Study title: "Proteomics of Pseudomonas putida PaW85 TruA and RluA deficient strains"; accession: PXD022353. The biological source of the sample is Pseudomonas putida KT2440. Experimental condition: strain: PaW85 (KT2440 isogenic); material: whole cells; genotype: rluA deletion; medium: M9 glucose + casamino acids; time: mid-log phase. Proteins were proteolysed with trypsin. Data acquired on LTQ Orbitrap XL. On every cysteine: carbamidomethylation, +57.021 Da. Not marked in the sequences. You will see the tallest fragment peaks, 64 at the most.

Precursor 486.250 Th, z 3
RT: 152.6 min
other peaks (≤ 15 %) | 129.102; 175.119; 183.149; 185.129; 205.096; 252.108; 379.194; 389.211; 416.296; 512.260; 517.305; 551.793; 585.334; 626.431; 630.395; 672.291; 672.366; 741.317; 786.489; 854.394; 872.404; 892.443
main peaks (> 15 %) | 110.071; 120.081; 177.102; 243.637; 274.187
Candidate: GFGHICISVPDVR (confident)
PTMs: only the fixed ones
Chemical formula: C64H101N19O18S
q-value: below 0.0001
Residues whose order the peaks leave open: G1-F2, G3-I5
Ions assigned: 274.187 (y2+), 120.081 (F immonium), 243.637 (y4++), 177.102 (a2+), 110.071 (H immonium), 175.119 (y1+), 854.394 (b8-H2O+), 512.260 (b5+), 389.211 (y3+), 672.291 (b6+), 585.334 (y5+), 872.404 (b8+), 672.366 (y6+), 205.096 (b2+)